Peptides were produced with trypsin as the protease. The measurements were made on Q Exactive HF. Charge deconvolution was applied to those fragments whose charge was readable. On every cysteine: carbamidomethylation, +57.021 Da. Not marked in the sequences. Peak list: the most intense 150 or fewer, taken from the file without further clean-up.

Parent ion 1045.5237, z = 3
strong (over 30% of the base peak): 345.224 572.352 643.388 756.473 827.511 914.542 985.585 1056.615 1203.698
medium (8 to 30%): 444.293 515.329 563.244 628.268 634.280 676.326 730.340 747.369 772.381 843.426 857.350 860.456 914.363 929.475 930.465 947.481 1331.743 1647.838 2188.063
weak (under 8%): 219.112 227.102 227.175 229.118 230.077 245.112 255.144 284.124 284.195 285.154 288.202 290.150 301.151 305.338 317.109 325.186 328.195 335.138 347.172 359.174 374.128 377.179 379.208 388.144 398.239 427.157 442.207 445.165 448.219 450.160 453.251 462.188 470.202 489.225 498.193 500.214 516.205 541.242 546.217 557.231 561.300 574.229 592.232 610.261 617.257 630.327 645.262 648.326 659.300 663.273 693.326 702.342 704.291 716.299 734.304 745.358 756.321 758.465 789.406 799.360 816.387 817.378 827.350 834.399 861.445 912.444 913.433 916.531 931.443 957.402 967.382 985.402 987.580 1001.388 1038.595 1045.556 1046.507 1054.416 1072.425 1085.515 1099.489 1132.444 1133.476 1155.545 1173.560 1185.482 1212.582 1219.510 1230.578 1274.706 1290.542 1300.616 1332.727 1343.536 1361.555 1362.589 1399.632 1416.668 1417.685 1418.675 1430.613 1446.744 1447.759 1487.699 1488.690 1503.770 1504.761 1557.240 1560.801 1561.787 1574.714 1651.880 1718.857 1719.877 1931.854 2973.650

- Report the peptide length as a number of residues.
  The peptide has 33 residues.

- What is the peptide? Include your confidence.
  IIGNYDLASPEGWASGGDGAFAASALAGAVGIR (99%)

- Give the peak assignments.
  AF internal: 219.112
PE internal: 227.102
b2: 227.175
DL internal: 229.118
GGD internal: 230.077
PEG internal: 284.124
b3: 284.195
IGN internal: 285.154
y2: 288.202
AFA internal: 290.150
AASA internal: 301.151
SGGD internal: 317.109
y3-NH3: 328.195
y3: 345.224
GAFA internal: 347.172
FAAS internal: 377.179
b4: 398.239
y4: 444.293
IGNY internal: 448.219
GNYD internal: 450.160
PEGW internal: 470.202
y5: 515.329
PEGWA internal: 541.242
b5: 561.300
y6: 572.352
PEGWAS internal: 628.268
y7: 643.388
b6-NH3: 659.300
b6: 676.326
y8: 756.473
b7-NH3: 772.381
b7: 789.406
y9: 827.511
b8-NH3: 843.426
b8: 860.456
y10: 914.542
b9-H2O: 929.475
b9-NH3: 930.465
b9: 947.481
y11: 985.585
y12-H2O: 1038.595
y12: 1056.615
y24-H2O^2: 1085.515
b11-H2O: 1155.545
b11: 1173.560
y13: 1203.698
b12-H2O: 1212.582
b12: 1230.578
y14: 1274.706
y15: 1331.743
b13-NH3: 1399.632
b13: 1416.668
y16: 1446.744
y16+i: 1447.759
b14: 1487.699
b14+i: 1488.690
y17: 1503.770
y17+i: 1504.761
y18: 1560.801
b15: 1574.714
y19: 1647.838
y20: 1718.857
b20: 1931.854
y24: 2188.063

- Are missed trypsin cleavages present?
  Missed sites: 0.

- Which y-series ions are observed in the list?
  y2, y3, y4, y5, y6, y7, y8, y9, y10, y11, y12, y13, y14, y15, y16, y17, y18, y19, y20 and y24.

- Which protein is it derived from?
  DUF2264 domain-containing protein (BJF96_g5949, A0AA44WH39), residues 556 to 588.